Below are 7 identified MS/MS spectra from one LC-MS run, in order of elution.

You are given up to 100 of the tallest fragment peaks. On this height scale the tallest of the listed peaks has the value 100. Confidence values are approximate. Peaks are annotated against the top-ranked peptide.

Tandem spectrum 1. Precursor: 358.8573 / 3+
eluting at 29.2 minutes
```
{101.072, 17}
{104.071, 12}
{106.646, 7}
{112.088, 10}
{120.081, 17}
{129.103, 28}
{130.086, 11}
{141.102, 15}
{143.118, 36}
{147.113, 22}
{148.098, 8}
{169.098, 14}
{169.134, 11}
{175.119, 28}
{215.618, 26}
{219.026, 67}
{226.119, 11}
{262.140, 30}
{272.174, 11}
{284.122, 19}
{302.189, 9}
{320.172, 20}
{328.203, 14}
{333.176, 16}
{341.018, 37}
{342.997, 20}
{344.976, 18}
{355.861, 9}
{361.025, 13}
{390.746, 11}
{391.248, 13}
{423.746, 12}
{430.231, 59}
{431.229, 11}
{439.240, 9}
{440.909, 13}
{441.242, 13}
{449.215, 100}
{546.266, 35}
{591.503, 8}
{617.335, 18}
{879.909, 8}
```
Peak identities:
m/z 449.215: b3
m/z 430.231: y4
m/z 546.266: b4
m/z 262.140: y2
m/z 129.103: y1-H2O
m/z 215.618: y4^2+
m/z 147.113: y1
m/z 320.172: b2
m/z 284.122: internal PAD
m/z 333.176: y3
m/z 130.086: y1-NH3
m/z 112.088: imm(R-NH3)
Interpretation: RYEPVPADK - 99%
Theoretical neutral mass: 1073.5506 Da
Precursor error: -0.5 ppm

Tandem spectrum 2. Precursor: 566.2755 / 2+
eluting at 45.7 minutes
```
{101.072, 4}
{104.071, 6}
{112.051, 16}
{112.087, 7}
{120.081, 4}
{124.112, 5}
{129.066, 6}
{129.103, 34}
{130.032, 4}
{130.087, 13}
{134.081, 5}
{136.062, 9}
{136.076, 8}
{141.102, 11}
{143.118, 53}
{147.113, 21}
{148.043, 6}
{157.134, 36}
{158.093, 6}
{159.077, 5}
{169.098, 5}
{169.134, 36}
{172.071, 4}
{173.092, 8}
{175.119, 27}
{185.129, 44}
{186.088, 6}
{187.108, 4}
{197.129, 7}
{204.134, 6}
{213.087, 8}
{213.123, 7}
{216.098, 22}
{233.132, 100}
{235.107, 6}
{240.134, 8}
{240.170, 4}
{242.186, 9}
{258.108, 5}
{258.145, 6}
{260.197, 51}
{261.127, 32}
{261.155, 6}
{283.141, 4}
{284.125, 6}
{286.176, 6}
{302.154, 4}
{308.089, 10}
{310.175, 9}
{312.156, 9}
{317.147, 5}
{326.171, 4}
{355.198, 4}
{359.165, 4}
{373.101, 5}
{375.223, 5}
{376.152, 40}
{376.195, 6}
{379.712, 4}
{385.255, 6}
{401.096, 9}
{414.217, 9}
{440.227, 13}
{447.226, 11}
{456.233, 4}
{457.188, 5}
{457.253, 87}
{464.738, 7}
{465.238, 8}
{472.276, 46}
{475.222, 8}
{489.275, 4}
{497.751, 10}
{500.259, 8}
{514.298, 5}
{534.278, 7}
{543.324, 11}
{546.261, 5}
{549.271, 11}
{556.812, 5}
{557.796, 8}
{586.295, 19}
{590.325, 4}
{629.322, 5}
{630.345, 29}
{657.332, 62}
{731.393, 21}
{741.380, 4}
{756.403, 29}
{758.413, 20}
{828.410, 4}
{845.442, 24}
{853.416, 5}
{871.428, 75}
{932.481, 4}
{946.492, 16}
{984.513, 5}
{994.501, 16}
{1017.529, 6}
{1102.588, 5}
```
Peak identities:
m/z 233.132: a2
m/z 457.253: y4
m/z 871.428: y8
m/z 657.332: y6
m/z 376.152: b3
m/z 261.127: b2
m/z 756.403: y7
m/z 175.119: y1
m/z 586.295: y5
m/z 440.227: y4-NH3
m/z 447.226: a4
m/z 312.156: b3-CH4SO
m/z 475.222: b4
m/z 197.129: b2-CH4SO
m/z 112.087: imm(R-NH3)
m/z 534.278: parent-CH4SO^2+
m/z 158.093: y1-NH3
m/z 284.125: internal EPG
m/z 984.513: y9
m/z 853.416: y8-H2O
m/z 546.261: b5
m/z 101.072: imm(Q)
m/z 283.141: internal PGQ
Interpretation: M[Oxidation]IDVAEPGQR - 99%
Theoretical neutral mass: 1130.5390 Da
Precursor error: -2.3 ppm
Apparently also in the isolation window: LATNTSAPDLK/2 at m/z 565.81, with y1 147.113, b2 185.129, y2 260.197, b3 286.176, y3 375.223, y4 472.276, y6 630.345, y7 731.393, y8 845.442, y10 1017.529

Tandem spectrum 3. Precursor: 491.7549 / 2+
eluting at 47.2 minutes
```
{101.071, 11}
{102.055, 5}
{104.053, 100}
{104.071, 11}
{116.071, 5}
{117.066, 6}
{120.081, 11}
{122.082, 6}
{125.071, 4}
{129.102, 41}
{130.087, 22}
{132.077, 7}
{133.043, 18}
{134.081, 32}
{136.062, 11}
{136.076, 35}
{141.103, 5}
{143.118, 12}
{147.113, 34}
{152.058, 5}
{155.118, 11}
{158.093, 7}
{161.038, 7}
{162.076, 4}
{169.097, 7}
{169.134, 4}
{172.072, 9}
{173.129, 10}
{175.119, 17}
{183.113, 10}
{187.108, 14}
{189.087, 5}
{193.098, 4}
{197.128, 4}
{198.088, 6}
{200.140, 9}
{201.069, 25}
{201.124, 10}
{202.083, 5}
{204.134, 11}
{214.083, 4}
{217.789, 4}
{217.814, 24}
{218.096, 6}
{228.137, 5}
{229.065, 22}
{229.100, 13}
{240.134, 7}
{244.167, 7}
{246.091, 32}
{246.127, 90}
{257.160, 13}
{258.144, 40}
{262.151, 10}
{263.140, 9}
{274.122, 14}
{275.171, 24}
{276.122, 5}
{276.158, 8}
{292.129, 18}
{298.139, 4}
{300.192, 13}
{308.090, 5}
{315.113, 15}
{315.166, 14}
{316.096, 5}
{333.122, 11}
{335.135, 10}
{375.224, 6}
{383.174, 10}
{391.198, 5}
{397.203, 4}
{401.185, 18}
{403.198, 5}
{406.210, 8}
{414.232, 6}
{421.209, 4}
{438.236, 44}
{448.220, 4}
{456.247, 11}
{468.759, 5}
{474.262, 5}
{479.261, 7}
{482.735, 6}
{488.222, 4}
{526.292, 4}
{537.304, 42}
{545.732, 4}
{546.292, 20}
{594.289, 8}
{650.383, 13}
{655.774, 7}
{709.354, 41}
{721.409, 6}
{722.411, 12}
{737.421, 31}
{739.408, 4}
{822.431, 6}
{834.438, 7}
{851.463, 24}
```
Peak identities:
m/z 104.053: imm(M)
m/z 438.236: y3
m/z 537.304: y4
m/z 129.102: y1-H2O
m/z 258.144: y2-NH3
m/z 136.076: imm(Y)
m/z 147.113: y1
m/z 246.091: b2
m/z 737.421: y6
m/z 275.171: y2
m/z 851.463: y7
m/z 130.087: y1-NH3
m/z 229.065: b2-NH3
m/z 315.113: b3-H2O
m/z 315.166: internal NSI
m/z 257.160: y2-H2O
m/z 650.383: y5
m/z 300.192: internal SIV
m/z 101.071: imm(Q)
m/z 333.122: b3
m/z 834.438: y7-NH3
m/z 218.096: a2
m/z 414.232: internal NSIV
m/z 316.096: b3-NH3
m/z 391.198: internal VYQ
m/z 421.209: y3-NH3
Interpretation: MNSIVYQK - 99%
Theoretical neutral mass: 981.4954 Da
Precursor error: -0.1 ppm

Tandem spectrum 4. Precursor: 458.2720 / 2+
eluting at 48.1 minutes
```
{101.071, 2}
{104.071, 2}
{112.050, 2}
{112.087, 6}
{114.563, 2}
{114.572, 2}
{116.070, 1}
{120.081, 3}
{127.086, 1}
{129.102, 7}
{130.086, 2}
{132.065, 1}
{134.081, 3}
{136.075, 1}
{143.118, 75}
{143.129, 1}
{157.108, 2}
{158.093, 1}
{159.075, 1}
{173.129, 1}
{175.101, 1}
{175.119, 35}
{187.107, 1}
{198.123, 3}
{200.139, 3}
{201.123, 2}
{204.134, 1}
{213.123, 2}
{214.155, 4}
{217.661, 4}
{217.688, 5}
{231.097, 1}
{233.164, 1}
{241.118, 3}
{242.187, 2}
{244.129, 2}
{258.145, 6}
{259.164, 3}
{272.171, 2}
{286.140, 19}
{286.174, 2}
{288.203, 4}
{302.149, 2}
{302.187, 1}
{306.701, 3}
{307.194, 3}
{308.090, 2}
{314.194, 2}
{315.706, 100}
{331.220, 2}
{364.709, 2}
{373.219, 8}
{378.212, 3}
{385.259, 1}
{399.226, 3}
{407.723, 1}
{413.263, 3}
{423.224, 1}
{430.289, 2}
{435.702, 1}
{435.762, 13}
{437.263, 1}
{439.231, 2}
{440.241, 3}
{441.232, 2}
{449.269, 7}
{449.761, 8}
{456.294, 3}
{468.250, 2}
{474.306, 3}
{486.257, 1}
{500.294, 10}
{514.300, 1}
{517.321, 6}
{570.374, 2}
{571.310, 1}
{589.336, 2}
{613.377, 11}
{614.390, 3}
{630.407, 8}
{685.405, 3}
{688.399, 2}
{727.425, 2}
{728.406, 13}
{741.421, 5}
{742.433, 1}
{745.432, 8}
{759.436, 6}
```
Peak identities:
m/z 315.706: y5^2+
m/z 143.118: a2
m/z 175.119: y1
m/z 286.140: b3
m/z 728.406: y6-NH3
m/z 613.377: y5-NH3
m/z 500.294: y4-NH3
m/z 373.219: y6^2+
m/z 745.432: y6
m/z 449.761: parent-NH3^2+
m/z 630.407: y5
m/z 449.269: parent-H2O^2+
m/z 258.145: a3
m/z 517.321: y4
m/z 112.087: imm(R-NH3)
m/z 741.421: b7
m/z 456.294: internal LSRV
m/z 306.701: y5-H2O^2+
m/z 399.226: b4
m/z 413.263: y3-NH3
m/z 307.194: y5-NH3^2+
m/z 259.164: y4^2+
m/z 430.289: y3
m/z 727.425: y6-H2O
m/z 201.123: internal LS
m/z 468.250: b5-H2O
m/z 157.108: y1-H2O
m/z 364.709: y6-NH3^2+
m/z 158.093: y1-NH3
m/z 486.257: b5
m/z 173.129: internal LS-CO
Interpretation: GLDLSRVR - 85% or GLDLSVRR - 5%
The peaks leave doubt about the order of one residue pair.
Theoretical neutral mass: 914.5298 Da
Precursor error: -0.3 ppm

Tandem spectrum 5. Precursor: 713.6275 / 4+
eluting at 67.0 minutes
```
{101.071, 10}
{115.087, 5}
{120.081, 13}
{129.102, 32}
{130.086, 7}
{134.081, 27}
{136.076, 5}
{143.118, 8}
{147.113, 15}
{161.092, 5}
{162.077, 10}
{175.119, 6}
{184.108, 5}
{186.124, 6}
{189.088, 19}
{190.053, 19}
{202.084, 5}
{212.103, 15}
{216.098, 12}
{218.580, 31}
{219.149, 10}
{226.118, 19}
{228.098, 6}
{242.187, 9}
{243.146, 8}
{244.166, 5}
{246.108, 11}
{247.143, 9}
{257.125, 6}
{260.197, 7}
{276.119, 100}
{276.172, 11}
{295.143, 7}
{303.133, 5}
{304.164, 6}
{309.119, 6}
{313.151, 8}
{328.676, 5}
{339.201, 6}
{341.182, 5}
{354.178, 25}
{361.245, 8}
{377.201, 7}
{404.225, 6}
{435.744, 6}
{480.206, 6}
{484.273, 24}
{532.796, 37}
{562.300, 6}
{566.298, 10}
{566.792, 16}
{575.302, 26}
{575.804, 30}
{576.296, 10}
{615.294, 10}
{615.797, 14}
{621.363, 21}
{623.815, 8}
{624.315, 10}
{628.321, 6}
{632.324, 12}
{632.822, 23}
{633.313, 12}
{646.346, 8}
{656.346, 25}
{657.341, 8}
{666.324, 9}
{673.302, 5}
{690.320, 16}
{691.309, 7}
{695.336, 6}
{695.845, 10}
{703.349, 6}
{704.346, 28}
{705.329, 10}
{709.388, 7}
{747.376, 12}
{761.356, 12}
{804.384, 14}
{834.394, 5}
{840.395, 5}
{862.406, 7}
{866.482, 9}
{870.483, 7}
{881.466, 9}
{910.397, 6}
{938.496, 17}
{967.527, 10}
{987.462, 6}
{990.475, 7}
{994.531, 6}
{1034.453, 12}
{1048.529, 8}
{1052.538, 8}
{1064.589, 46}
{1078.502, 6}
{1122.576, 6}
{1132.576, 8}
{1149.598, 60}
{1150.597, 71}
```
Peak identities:
m/z 1064.589: y10
m/z 532.796: y10^2+
m/z 656.346: b5
m/z 484.273: y9^2+
m/z 190.053: b1
m/z 967.527: y9
m/z 101.071: imm(Q)
m/z 866.482: b7
m/z 870.483: y8
m/z 377.201: b6^2+
m/z 709.388: y13^2+
m/z 175.119: y1
m/z 994.531: b8
m/z 435.744: y8^2+
m/z 303.133: b2
m/z 328.676: b5^2+
Interpretation: [Acetyl]-M[Oxidation]LKPQPLQQPSQPQQPPPTQQAVAR - 99%
Theoretical neutral mass: 2850.4810 Da
Precursor error: -0.1 ppm

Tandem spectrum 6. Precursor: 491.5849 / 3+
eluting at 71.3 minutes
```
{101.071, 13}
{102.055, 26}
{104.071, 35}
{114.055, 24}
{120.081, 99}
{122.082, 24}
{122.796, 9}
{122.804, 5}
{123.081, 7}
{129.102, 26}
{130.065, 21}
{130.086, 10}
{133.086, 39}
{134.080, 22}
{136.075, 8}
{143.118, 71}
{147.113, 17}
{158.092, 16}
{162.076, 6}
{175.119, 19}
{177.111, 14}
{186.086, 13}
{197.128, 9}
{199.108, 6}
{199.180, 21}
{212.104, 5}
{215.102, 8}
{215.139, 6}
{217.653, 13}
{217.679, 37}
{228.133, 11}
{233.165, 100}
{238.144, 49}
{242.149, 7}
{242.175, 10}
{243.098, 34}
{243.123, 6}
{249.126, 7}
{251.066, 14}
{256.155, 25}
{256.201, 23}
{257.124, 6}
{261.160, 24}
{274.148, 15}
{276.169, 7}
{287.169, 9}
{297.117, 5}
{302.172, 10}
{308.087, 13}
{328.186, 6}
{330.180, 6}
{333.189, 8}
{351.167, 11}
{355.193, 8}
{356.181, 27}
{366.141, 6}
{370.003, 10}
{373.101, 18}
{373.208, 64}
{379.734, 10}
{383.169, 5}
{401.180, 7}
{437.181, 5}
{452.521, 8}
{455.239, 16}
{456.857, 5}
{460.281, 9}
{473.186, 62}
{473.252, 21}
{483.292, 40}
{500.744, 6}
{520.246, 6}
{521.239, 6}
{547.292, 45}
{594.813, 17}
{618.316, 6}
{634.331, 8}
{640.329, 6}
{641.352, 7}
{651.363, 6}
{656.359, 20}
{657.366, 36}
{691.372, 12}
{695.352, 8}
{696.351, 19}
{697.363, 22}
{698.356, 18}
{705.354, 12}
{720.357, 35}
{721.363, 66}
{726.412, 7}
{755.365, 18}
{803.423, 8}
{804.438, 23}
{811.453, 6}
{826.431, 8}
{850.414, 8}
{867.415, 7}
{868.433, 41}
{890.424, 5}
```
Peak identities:
m/z 547.292: y5
m/z 483.292: y5-CH4SO
m/z 243.098: b2
m/z 356.181: b3
m/z 102.055: imm(E)
m/z 129.102: y1-H2O
m/z 114.055: b1
m/z 147.113: y1
m/z 274.148: y5^2+
m/z 101.071: imm(Q)
m/z 705.354: y7
m/z 351.167: y3
m/z 130.086: y1-NH3
m/z 287.169: y3-CH4SO
m/z 215.102: a2
m/z 242.149: y5-CH4SO^2+
m/z 500.744: y10-H2O^2+
m/z 618.316: y6
m/z 328.186: a3
m/z 640.329: b6
m/z 890.424: y9
Interpretation: [Acetyl]-AELVQGQSAPVGM[Oxidation]K - 90%
Theoretical neutral mass: 1471.7341 Da
Precursor error: -0.8 ppm

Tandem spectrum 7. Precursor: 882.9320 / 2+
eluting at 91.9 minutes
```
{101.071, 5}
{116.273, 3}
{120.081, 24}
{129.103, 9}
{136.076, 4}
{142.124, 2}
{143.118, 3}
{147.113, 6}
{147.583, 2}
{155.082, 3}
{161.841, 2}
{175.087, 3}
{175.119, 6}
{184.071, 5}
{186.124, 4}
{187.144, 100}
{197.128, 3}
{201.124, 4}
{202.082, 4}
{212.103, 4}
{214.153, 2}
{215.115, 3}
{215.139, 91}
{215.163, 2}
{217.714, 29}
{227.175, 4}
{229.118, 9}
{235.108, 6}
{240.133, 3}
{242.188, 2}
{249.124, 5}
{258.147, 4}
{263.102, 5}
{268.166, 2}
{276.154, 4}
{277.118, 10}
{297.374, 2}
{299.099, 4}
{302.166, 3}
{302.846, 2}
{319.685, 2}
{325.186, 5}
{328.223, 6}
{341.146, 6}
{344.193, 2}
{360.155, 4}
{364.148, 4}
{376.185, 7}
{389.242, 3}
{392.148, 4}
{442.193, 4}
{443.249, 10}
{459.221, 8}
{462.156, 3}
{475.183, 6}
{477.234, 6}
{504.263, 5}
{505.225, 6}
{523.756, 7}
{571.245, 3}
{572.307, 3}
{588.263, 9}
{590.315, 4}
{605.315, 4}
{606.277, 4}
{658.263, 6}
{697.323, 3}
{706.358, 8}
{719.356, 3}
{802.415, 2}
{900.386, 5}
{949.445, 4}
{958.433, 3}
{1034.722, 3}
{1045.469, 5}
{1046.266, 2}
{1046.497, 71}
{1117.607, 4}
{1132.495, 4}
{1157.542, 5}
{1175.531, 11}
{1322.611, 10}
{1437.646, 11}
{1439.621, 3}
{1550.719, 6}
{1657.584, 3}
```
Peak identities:
m/z 187.144: a2
m/z 215.139: b2
m/z 1046.497: y9
m/z 120.081: imm(F)
m/z 1175.531: y10
m/z 1437.646: y12
m/z 1322.611: y11
m/z 443.249: b4
m/z 277.118: internal FE
m/z 588.263: y10^2+
m/z 229.118: internal ID
m/z 129.103: y1-H2O
m/z 706.358: y6
m/z 523.756: y9^2+
m/z 376.185: internal IDF
m/z 147.113: y1
m/z 235.108: internal DF-CO
m/z 328.223: b3
m/z 341.146: internal EPN
m/z 505.225: internal IDFE
m/z 658.263: internal PNETTD
m/z 1550.719: y13
m/z 1157.542: y10-H2O
m/z 249.124: internal FE-CO
m/z 504.263: y4
m/z 263.102: internal DF
m/z 605.315: y5
m/z 201.124: internal ID-CO
m/z 227.175: internal II
m/z 949.445: y8
m/z 442.193: internal PNET
m/z 276.154: y2
m/z 212.103: internal PN
m/z 590.315: b5
m/z 258.147: y2-H2O
m/z 719.356: b6
m/z 197.128: b2-H2O
m/z 572.307: b5-H2O
m/z 389.242: y3
Interpretation: TIIDFEPNETTDLEK - 99%
Theoretical neutral mass: 1763.8465 Da
Precursor error: +1.7 ppm

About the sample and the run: Taxon: Homo sapiens. Recorded for this sample: material: CD4+ T helper cells (TH0 culture); treatment: UV crosslinking; extract: oligo-dT RNA interactome capture eluate, RNase treated. Protease: trypsin. Instrument: Q Exactive HF; fragmentation: HCD.